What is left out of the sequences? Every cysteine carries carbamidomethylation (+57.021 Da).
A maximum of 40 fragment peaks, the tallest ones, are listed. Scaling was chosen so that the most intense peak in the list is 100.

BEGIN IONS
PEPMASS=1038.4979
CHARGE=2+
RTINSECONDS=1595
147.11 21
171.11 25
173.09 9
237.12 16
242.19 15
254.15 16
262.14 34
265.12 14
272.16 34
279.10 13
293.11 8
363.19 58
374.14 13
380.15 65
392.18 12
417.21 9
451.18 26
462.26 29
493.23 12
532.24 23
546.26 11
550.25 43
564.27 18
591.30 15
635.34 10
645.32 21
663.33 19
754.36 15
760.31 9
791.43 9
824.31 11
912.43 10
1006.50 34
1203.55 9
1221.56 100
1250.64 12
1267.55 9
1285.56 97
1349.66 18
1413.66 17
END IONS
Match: VATYDLKPEM[+15.9949]SAYEVTDK
ID confidence: 99%
Modifications: oxidation on M10
Theoretical neutral mass: 2074.9769 Da
Error: +2.1 ppm
Explained intensity: 93%
Bond coverage: 12 of 17
From protein: 2,3-bisphosphoglycerate-independent phosphoglycerate mutase (gpmI, A3DBQ2)
Measured neutral mass: 2074.981 Da
Fragment matches: y1 (147.11); b2 (171.11); internal AT (173.09); internal TY-CO (237.12); internal LK (242.19); b3-H2O (254.15); y2 (262.14); internal TY (265.12); b3 (272.16); internal YD (279.10); internal YE (293.11); y3 (363.19); internal PEM[+15.9949] (374.14); internal TYD (380.15); internal YDL (392.18); b4-H2O (417.21); internal ATYD (451.18); y4 (462.26); internal TYDL (493.23); b5-H2O (532.24); b5 (550.25); y5 (591.30); a6 (635.34); b6-H2O (645.32); b6 (663.33); y6 (754.36); b7 (791.43); y8 (912.43); parent-CH4SO++ (1006.50); y11-CH4SO (1221.56); y11-H2O (1267.55); y11 (1285.56); y12-CH4SO (1349.66); y12 (1413.66)

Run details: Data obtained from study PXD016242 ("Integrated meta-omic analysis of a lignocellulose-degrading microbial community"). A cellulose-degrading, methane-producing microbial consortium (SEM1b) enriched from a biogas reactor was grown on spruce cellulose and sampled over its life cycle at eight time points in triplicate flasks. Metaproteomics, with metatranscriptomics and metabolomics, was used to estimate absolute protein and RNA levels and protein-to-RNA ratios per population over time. Experimental condition: organism: SEM1b microbial consortium (Ruminiclostridium thermocellum, Coprothermobacter proteolyticus, Methanothermobacter thermautotrophicus and others); material: cells from culture; medium: spruce cellulose medium; time: 23 h. enzyme=trypsin. The fragmentation method was HCD, and the measurements were made on Q Exactive.